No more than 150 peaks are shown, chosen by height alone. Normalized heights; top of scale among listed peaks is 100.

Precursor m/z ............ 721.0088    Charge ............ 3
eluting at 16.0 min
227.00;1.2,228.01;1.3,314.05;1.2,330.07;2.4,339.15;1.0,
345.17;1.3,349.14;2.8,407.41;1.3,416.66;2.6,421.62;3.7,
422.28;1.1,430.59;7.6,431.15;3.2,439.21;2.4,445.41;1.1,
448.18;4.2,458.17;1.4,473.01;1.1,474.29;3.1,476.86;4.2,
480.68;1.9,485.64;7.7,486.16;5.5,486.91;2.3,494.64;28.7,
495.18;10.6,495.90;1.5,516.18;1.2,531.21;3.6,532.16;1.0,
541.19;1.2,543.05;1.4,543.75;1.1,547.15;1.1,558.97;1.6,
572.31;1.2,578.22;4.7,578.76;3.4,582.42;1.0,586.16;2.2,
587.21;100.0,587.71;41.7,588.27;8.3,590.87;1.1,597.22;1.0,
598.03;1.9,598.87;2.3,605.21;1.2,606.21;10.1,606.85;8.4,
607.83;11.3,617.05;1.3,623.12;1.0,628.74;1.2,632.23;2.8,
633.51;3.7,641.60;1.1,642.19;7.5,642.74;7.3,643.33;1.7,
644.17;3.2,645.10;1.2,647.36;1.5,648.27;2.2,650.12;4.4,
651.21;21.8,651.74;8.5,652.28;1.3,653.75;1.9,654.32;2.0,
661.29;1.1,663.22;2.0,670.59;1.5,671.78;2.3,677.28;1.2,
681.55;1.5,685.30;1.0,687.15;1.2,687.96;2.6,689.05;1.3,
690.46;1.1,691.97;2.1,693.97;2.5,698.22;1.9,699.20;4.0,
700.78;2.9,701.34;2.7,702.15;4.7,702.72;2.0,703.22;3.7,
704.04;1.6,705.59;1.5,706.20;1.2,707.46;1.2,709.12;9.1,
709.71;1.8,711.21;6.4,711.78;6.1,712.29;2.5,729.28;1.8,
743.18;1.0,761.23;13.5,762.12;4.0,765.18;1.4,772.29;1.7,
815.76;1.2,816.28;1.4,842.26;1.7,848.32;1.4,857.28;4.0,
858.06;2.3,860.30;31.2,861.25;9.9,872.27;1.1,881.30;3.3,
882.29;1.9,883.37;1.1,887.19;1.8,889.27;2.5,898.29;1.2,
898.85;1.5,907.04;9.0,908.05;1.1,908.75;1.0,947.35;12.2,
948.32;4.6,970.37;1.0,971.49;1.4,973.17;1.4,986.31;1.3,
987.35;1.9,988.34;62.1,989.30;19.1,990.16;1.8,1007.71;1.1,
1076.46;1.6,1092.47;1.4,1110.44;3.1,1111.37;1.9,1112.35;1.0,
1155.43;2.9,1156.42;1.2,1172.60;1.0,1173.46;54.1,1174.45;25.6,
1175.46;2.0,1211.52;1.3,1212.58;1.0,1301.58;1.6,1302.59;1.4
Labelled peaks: none made
Best match: no peptide assigned
Neutral mass: 2160.005 Da

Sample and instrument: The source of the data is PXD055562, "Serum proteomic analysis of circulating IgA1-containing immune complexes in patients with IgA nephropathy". Source species: Homo sapiens. Proteins were proteolysed with trypsin. Which instrument? LTQ Orbitrap Velos. MS2 resolution: low (0.5 m/z tolerance).